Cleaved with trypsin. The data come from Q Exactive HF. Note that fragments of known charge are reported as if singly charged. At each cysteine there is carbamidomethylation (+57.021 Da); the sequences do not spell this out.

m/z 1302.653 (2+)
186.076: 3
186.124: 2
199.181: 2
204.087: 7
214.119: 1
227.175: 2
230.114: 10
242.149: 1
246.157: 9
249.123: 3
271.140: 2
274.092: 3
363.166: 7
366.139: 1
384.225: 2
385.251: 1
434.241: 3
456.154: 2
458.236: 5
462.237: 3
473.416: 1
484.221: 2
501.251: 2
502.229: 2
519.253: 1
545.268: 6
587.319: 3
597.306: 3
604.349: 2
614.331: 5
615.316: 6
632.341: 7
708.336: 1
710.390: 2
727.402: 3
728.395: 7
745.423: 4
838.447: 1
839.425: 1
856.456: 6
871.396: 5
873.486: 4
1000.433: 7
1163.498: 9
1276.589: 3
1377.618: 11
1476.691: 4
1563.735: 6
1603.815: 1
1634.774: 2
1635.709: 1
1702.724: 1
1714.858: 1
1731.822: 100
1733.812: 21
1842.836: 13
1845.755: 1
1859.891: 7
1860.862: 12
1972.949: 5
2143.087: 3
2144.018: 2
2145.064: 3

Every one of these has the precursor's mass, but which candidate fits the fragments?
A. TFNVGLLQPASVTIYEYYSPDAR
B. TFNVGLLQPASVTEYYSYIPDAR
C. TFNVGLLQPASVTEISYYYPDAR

A. Matched b and y ion counts: 23 for A, 18 for B and 18 for C.

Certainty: very high, 99%
Marked peaks: y15 = 1731.82; y16-NH3 = 1842.84; y11 = 1377.62; y2 = 246.16; y9 = 1163.50; y16 = 1859.89; b7-NH3 = 728.40; b3 = 363.17; y8 = 1000.43; b6 = 632.34; y5 = 545.27; b8-NH3 = 856.46; y13 = 1563.74; b6-NH3 = 615.32; b6-H2O = 614.33; y4 = 458.24; y7 = 871.40; y17 = 1972.95; b7 = 745.42; y12 = 1476.69; b8 = 873.49; b4 = 462.24; y10 = 1276.59; b2 = 249.12; y19 = 2143.09; b7-H2O = 727.40; a4 = 434.24; a6 = 604.35; internal-NV-CO = 186.12; b5-H2O = 501.25; internal-NVG = 271.14; internal-NVGL = 384.23; b5-NH3 = 502.23; internal-LL-CO = 199.18; internal-LL = 227.18; y14 = 1634.77; internal-NV = 214.12; y6 = 708.34; b5 = 519.25; internal-LQ = 242.15